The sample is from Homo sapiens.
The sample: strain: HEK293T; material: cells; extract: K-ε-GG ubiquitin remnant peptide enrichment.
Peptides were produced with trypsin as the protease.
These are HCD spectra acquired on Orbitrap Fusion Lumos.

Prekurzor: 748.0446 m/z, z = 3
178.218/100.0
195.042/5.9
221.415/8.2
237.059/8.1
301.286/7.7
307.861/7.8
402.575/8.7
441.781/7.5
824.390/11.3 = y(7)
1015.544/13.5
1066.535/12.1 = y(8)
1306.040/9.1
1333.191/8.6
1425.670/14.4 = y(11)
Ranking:
* AAAYDLLVEMVK(gg)GSVENYR | possible